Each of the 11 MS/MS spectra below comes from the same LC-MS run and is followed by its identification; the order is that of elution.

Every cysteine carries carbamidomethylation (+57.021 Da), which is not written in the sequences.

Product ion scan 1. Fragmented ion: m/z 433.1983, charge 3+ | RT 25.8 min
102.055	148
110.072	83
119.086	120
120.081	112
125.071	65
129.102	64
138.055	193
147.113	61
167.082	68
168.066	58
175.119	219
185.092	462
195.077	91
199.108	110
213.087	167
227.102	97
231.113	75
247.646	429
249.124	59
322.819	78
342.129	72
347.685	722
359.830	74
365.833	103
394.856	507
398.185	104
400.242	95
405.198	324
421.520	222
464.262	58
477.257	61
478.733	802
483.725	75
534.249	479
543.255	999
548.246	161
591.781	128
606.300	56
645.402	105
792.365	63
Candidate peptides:
1. DPEFDAEYRR (prob. 0.99)
Intensity explained: 76%; Bonds covered: 7 of 9; Protein match: Tryptophan synthase beta chain (trpB, Q0K8H5); Location: 40-49; Measured neutral mass: 1296.573 Da
Peak assignments:
102.055 → Imm-E
120.081 → Imm-F
175.119 → y_1+
185.092 → a_2+
195.077 → b_2-H2O+
199.108 → int. PE-CO
213.087 → b_2+
227.102 → int. PE
247.646 → y_3++
342.129 → b_3+
347.685 → y_5++
394.856 → y_9+++
405.198 → y_6++
477.257 → y_3-NH3+
478.733 → y_7++
534.249 → y_8-H2O++
543.255 → y_8++
591.781 → y_9++
606.300 → y_4-NH3+
792.365 → y_6-NH3+

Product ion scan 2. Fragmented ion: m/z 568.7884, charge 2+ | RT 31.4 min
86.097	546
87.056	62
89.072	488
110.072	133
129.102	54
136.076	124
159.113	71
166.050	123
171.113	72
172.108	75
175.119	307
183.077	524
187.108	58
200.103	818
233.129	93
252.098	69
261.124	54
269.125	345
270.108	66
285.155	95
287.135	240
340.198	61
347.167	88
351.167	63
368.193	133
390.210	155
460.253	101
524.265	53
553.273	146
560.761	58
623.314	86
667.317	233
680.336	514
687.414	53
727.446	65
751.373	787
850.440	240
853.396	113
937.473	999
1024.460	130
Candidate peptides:
1. AQSVAGYLGDR (prob. 0.99)
Intensity explained: 74%; Bonds covered: 8 of 10; Protein match: OmpA family protein (H16_A2944, Q0K7K1); Location: 160-170; Measured neutral mass: 1135.562 Da
Peak assignments:
86.097 → Imm-L/I
136.076 → Imm-Y
159.113 → int. SV-CO
171.113 → int. VA
172.108 → a_2+
175.119 → y_1+
183.077 → b_2-NH3+
187.108 → int. SV
200.103 → b_2+
269.125 → b_3-H2O+
270.108 → b_3-NH3+
287.135 → b_3+
347.167 → y_3+
368.193 → b_4-H2O+
460.253 → y_4+
524.265 → y_10-H2O++
623.314 → y_5+
680.336 → y_6+
751.373 → y_7+
850.440 → y_8+
937.473 → y_9+

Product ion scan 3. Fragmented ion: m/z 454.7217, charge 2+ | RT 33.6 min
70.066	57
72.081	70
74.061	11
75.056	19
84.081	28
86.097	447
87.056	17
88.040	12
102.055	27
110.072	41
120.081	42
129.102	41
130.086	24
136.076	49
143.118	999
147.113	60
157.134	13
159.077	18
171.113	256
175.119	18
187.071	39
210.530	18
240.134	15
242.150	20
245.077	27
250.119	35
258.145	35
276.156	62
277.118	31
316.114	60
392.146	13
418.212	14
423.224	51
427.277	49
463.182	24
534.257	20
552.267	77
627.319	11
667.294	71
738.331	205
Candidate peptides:
1. GLADEFEK (prob. 0.99)
Intensity explained: 86%; Bonds covered: 6 of 7; Measured neutral mass: 907.429 Da
Peak assignments:
84.081 → Imm-K-NH3
86.097 → Imm-L/I
88.040 → Imm-D
102.055 → Imm-E
120.081 → Imm-F
129.102 → y_1-H2O+
130.086 → y_1-NH3+
143.118 → a_2+
147.113 → y_1+
159.077 → int. AD-CO
171.113 → b_2+
187.071 → int. AD
242.150 → b_3+
245.077 → int. DE
258.145 → y_2-H2O+
276.156 → y_2+
277.118 → int. EF
316.114 → int. ADE
392.146 → int. DEF
423.224 → y_3+
463.182 → int. ADEF
534.257 → y_4-H2O+
552.267 → y_4+
667.294 → y_5+
738.331 → y_6+

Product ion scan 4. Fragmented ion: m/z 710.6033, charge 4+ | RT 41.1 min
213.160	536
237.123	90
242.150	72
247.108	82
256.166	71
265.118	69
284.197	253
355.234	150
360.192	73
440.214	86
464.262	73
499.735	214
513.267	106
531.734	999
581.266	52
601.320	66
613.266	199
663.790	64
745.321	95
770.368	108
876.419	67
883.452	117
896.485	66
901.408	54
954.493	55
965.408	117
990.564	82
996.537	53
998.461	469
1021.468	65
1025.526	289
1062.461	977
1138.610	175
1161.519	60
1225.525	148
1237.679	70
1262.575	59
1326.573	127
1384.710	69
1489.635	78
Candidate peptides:
1. IVAALSDKPNVEIYTYPGCM(+15.99)HAFAR (prob. 0.98)
Intensity explained: 82%; Bonds covered: 12 of 24; Protein match: Dienelactone hydrolase family protein (H16_A2215, Q0K9K9); Location: 181-205; Measured neutral mass: 2838.384 Da
Peak assignments:
213.160 → b_2+
237.123 → int. YT-CO
242.150 → int. VAA
247.108 → int. YT-H2O
256.166 → int. AAL
265.118 → int. YT
284.197 → b_3+
355.234 → b_4+
440.214 → int. PNVE
464.262 → y_4+
499.735 → y_9-CH4SO++
531.734 → y_9++
581.266 → y_10-CH4SO++
601.320 → y_5+
613.266 → y_10++
663.790 → y_11++
745.321 → y_12++
876.419 → y_23+++
901.408 → y_8-CH4SO+
965.408 → y_8+
998.461 → y_9-CH4SO+
1021.468 → y_17++
1062.461 → y_9+
1161.519 → y_10-CH4SO+
1225.525 → y_10+
1237.679 → b_12+
1262.575 → y_11-CH4SO+
1326.573 → y_11+
1489.635 → y_12+

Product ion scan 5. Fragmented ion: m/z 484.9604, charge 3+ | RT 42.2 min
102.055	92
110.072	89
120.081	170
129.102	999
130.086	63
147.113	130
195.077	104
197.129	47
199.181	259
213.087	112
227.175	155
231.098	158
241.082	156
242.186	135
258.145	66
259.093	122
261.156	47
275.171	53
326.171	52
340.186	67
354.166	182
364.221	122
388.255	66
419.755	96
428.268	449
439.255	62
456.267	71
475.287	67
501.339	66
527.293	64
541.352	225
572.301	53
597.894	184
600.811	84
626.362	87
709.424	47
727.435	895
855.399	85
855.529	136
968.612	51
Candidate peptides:
1. EELLIKPEILQK (prob. 0.99)
Intensity explained: 80%; Bonds covered: 9 of 11; Protein match: Transcription termination factor Rho (rho, A0AAE5ZEC5); Location: 368-379; Measured neutral mass: 1451.859 Da
Peak assignments:
102.055 → a_1+
129.102 → y_1-H2O+
130.086 → y_1-NH3+
147.113 → y_1+
199.181 → int. LL-CO
227.175 → int. LL
231.098 → a_2+
241.082 → b_2-H2O+
242.186 → int. IK
258.145 → y_2-NH3+
259.093 → b_2+
275.171 → y_2+
340.186 → int. PEI
354.166 → b_3-H2O+
364.221 → y_6++
388.255 → y_3+
419.755 → y_7-NH3++
428.268 → y_7++
501.339 → y_4+
541.352 → y_9++
597.894 → y_10++
727.435 → y_6+
855.529 → y_7+
968.612 → y_8+

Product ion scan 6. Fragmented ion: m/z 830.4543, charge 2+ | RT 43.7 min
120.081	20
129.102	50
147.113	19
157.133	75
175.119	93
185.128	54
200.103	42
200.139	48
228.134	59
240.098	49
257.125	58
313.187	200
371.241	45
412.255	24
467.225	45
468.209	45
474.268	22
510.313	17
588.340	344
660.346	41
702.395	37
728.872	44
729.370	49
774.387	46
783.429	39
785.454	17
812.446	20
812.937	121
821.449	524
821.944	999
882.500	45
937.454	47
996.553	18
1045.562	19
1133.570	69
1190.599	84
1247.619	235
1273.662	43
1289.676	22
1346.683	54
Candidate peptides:
1. QQLDLYVCLRPVR (prob. 0.90)
Intensity explained: 64%; Bonds covered: 5 of 12; Protein match: Isocitrate dehydrogenase [NADP] (icd1, Q0K790); Location: 120-132; Measured neutral mass: 1658.894 Da
Peak assignments:
175.119 → y_1+
240.098 → b_2-NH3+
257.125 → b_2+
371.241 → y_3+
467.225 → b_4-H2O+
468.209 → b_4-NH3+
510.313 → y_4-NH3+
588.340 → y_9++
702.395 → y_11++
783.429 → y_6-NH3+
821.449 → precursor-H2O++
821.944 → precursor-NH3++
882.500 → y_7-NH3+
1045.562 → y_8-NH3+
1133.570 → b_9+
1273.662 → y_10-NH3+
1289.676 → b_10+
Likely also present: AIQVGGPVYNWGQAAK/2 at m/z 829.94, with y_1+ 147.113, b_2+ 185.128, b_3+ 313.187, b_4+ 412.255, y_5+ 474.268, y_6+ 660.346, y_7+ 774.387, y_8+ 937.454, y_11+ 1190.599, y_12+ 1247.619, y_13+ 1346.683

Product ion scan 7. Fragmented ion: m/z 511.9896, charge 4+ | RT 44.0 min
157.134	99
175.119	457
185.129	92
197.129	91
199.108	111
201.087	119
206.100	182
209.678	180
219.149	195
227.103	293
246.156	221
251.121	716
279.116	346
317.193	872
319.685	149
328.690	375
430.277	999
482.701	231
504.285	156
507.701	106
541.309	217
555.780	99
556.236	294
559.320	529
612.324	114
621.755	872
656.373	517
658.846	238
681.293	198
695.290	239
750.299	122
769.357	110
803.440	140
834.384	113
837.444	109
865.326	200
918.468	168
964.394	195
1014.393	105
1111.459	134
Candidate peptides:
1. MFVDSHCHIDFPELAAR (prob. 0.99)
Intensity explained: 72%; Bonds covered: 11 of 16; Protein match: Mg-dependent DNase (H16_A1573, Q0KBB6); Location: 1-17; Measured neutral mass: 2043.929 Da
Peak assignments:
157.134 → int. LA-CO
175.119 → y_1+
185.129 → int. LA
199.108 → int. PE-CO
227.103 → int. PE
246.156 → y_2+
251.121 → a_2+
279.116 → b_2+
317.193 → y_3+
319.685 → y_6-H2O++
328.690 → y_6++
430.277 → y_4+
507.701 → b_8++
541.309 → y_5-H2O+
559.320 → y_5+
621.755 → b_10++
656.373 → y_6+
695.290 → b_11++
803.440 → y_7+
834.384 → y_14++
918.468 → y_8+
1014.393 → b_8+

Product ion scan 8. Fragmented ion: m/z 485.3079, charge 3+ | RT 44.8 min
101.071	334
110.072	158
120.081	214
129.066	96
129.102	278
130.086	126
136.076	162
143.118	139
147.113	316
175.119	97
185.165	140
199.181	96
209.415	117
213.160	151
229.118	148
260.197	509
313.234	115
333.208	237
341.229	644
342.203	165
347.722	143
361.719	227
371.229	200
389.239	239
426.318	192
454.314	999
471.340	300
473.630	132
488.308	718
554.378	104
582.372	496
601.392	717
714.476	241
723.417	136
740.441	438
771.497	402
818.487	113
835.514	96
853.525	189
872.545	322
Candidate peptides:
1. RAILQTGLIVELK (prob. 0.99)
Intensity explained: 83%; Bonds covered: 10 of 12; Protein match: Small ribosomal subunit protein bS21 (rpsU, Q0K8I8); Location: 21-33; Measured neutral mass: 1452.902 Da
Peak assignments:
101.071 → Imm-Q
129.102 → y_1-H2O+
130.086 → y_1-NH3+
147.113 → y_1+
185.165 → int. IV-CO
213.160 → int. IV
229.118 → int. VE
260.197 → y_2+
313.234 → a_3+
333.208 → b_6-H2O++
341.229 → b_3+
342.203 → int. IVE
361.719 → b_7-H2O++
371.229 → y_3-H2O+
389.239 → y_3+
426.318 → a_4+
454.314 → b_4+
488.308 → y_4+
554.378 → a_5+
582.372 → b_5+
601.392 → y_5+
714.476 → y_6+
723.417 → b_7-NH3+
740.441 → b_7+
771.497 → y_7+
835.514 → b_8-H2O+
853.525 → b_8+
872.545 → y_8+

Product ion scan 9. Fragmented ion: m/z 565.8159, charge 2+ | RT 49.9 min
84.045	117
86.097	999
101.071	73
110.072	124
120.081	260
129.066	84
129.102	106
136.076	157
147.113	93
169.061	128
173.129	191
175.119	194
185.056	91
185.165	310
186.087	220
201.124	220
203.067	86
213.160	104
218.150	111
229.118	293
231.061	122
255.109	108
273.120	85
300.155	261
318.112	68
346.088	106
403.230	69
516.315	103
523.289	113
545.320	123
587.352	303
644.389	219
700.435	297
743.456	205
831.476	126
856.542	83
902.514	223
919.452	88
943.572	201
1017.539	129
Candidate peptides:
1. IDAMLAIVER (prob. 0.99)
Intensity explained: 55%; Bonds covered: 8 of 9; Protein match: Stress-induced protein (H16_A0952, Q0KD24); Location: 172-181; Measured neutral mass: 1129.617 Da
Peak assignments:
84.045 → Imm-E-H2O
86.097 → Imm-L/I
175.119 → y_1+
185.165 → int. IV-CO
201.124 → a_2+
213.160 → int. IV
229.118 → b_2+
300.155 → b_3+
318.112 → int. DAM
403.230 → y_3+
516.315 → y_4+
587.352 → y_5+
700.435 → y_6+
831.476 → y_7+
902.514 → y_8+
1017.539 → y_9+
Likely also present: GQSLVVWAIR/2 at m/z 564.83, with b_2+ 186.087, b_3+ 273.120, y_4+ 545.320, y_5+ 644.389, y_6+ 743.456, y_7+ 856.542, y_8+ 943.572

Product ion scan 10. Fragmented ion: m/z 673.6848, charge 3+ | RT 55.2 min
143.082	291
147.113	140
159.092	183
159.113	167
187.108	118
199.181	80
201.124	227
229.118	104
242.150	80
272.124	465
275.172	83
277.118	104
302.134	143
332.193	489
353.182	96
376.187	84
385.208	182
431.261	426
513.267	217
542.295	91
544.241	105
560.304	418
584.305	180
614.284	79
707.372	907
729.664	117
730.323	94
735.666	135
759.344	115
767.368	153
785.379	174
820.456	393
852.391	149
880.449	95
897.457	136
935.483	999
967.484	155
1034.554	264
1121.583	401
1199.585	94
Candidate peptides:
1. AAELQAGGSLSVDLFEVGQK (prob. 0.99)
Intensity explained: 86%; Bonds covered: 16 of 19; Protein match: Large ribosomal subunit protein uL3 (rplC, Q0K619); Location: 90-109; Measured neutral mass: 2018.033 Da
Peak assignments:
143.082 → b_2+
147.113 → y_1+
159.113 → int. SV-CO
187.108 → int. SV
201.124 → int. SL
229.118 → int. DL
242.150 → int. LQ
272.124 → b_3+
275.172 → y_2+
277.118 → int. FE
302.134 → int. SVD
332.193 → y_3+
376.187 → int. DLF
385.208 → b_4+
431.261 → y_4+
513.267 → b_5+
542.295 → y_5-H2O+
560.304 → y_5+
584.305 → b_6+
707.372 → y_6+
767.368 → b_9-H2O+
785.379 → b_9+
820.456 → y_7+
880.449 → b_10-H2O+
935.483 → y_8+
967.484 → b_11-H2O+
1034.554 → y_9+
1121.583 → y_10+
1199.585 → b_13+

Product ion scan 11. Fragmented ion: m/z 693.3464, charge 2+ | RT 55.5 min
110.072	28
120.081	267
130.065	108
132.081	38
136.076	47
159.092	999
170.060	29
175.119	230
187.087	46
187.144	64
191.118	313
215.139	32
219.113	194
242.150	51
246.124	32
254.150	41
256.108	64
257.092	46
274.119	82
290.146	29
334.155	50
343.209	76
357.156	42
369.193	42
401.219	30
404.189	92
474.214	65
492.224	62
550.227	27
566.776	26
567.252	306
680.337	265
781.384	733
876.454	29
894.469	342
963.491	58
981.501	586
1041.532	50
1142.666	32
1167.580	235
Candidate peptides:
1. AFWSLTLYNDR (prob. 0.99)
Intensity explained: 88%; Bonds covered: 9 of 10; Protein match: DUF1254 domain-containing protein (H16_B1582, Q0K0V5); Location: 382-392; Measured neutral mass: 1384.678 Da
Peak assignments:
120.081 → Imm-F
136.076 → Imm-Y
159.092 → Imm-W
175.119 → y_1+
187.144 → int. LT-CO
191.118 → a_2+
215.139 → int. LT
219.113 → b_2+
246.124 → int. WS-CO
256.108 → int. WS-H2O
274.119 → int. WS
290.146 → y_2+
334.155 → int. FW
404.189 → y_3+
474.214 → b_4-H2O+
492.224 → b_4+
550.227 → y_4-NH3+
567.252 → y_4+
680.337 → y_5+
781.384 → y_6+
876.454 → y_7-H2O+
894.469 → y_7+
963.491 → y_8-H2O+
981.501 → y_8+
1167.580 → y_9+

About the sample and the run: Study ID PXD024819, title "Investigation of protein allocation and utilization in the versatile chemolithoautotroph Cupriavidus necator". Taxon: Cupriavidus necator H16. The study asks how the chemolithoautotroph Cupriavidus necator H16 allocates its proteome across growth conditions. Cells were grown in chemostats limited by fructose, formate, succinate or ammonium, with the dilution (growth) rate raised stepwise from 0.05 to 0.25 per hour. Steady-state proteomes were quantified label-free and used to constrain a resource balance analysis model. Recorded for this sample: strain: H16 (DSM 428); genome: GCA_000009285.2; material: whole cells; setting: chemostat steady state; medium: minimal medium, ammonium limitation (fructose carbon source); dilution rate: 0.20 per hour. Proteolysis was carried out with trypsin. Acquisition details: instrument Q Exactive HF, fragmentation HCD.